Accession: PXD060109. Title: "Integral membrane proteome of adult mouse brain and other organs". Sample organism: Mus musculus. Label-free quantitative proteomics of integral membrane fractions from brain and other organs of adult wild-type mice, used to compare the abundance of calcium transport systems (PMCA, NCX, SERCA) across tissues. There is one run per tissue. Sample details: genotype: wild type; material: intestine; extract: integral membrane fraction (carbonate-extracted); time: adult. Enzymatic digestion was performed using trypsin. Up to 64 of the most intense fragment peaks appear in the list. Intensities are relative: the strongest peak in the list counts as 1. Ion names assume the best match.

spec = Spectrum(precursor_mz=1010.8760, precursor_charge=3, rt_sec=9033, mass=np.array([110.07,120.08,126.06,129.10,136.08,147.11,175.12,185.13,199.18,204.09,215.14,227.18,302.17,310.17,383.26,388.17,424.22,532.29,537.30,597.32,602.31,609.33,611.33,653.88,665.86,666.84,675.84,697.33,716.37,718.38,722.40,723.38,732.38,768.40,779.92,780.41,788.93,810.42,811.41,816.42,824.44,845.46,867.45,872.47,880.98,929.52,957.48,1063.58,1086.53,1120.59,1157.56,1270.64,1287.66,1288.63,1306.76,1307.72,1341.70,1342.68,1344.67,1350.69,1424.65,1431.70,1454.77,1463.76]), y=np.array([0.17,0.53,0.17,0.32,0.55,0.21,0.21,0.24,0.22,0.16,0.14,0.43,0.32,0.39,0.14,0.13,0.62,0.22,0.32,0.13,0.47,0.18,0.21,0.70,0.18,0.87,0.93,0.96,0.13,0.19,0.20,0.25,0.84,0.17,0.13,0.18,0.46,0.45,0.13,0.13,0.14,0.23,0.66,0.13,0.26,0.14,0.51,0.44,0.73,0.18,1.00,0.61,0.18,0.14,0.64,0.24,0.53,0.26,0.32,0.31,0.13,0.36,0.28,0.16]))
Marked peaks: y1 147.11 | y2 310.17 | y3 424.22 | y4 537.30 | y5 697.33 | y6 810.42 | y7 957.48 | y8 1086.53 | y9 1157.56 | y10 1270.64 | y11 1341.70 | y12 1454.77 | b9 867.45 | b11 1063.58 | b11++ 532.29 | b12 1120.59 | b13++ 611.33 | b14 1350.69 | b14++ 675.84 | b15 1463.76 | b15++ 732.38 | b16++ 788.93 | b17++ 845.46 | b18++ 880.98 | y1-H2O 129.10 | b13-H2O++ 602.31 | b14-H2O++ 666.84 | b15-H2O++ 723.38 | b16-H2O++ 779.92 | b16-NH3++ 780.41 | b18-NH3++ 872.47 | int(LA) 185.13 | int(LL-CO) 199.18 | int(LL) 227.18 | int(C(+57.02)LN) 388.17 | int(PVGTEL) 597.32 | H immonium 110.07 | F immonium 120.08 | Y immonium 136.08
Peptide candidates:
* FVAGIHGNAPVGTELLLALAEFLC(+57.02)LNYK | secure
Chemical formula: C141H220N34O38S; Matched intensity: 74%; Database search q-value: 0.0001; Protein: Carboxypeptidase D (Cpd, O89001); Neutral mass: 3029.606 Da; Residues the ladder does not order: F1-A9, P10-V11